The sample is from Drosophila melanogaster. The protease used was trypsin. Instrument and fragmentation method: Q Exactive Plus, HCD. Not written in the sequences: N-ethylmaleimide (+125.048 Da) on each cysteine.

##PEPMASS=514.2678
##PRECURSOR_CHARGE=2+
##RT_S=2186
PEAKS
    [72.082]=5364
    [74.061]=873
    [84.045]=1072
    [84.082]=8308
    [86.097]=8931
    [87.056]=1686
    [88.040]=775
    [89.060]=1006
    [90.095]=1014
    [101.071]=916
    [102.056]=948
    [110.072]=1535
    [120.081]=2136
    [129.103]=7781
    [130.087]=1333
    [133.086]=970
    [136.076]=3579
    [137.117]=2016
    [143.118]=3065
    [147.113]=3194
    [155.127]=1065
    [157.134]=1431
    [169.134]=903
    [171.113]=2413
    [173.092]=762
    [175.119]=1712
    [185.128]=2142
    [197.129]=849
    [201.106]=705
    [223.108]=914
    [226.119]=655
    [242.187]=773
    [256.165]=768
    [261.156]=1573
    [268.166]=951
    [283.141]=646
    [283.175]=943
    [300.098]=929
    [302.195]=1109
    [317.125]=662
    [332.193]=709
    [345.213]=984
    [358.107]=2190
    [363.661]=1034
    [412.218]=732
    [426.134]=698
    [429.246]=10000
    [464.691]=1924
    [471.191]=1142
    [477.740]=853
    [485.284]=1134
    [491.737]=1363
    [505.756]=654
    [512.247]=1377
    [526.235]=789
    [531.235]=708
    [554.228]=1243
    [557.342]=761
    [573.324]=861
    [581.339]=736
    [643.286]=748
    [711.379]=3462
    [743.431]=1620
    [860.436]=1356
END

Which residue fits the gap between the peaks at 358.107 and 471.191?
The gap comes to 113.084. The residue that fits is leucine or isoleucine (L/I), residue mass 113.084.

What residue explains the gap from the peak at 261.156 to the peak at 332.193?
Peak-to-peak difference 71.037; matches alanine (A), residue mass 71.037.

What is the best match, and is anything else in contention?
CQ[+0.9840]LKPANK
Confidence in the match: confident

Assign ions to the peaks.
429.246: y4, 86.097: imm. L/I, 84.082: imm. K-NH3, 129.103: y1-H2O, 147.113: y1, 358.107: b2, 87.056: imm. N, 261.156: y2, 130.087: y1-NH3, 471.191: b3, 557.342: y5, 412.218: y4-NH3, 332.193: y3, 505.756: parent-NH3²⁺, 283.141: PAN internal

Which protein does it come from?
Replication protein A 70 kDa DNA-binding subunit (RPA1, Q24492), residues 242 to 249.

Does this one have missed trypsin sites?
No site was missed.

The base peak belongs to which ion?
m/z 429.246 is y4: the last 4 residues (PANK), charge 1+.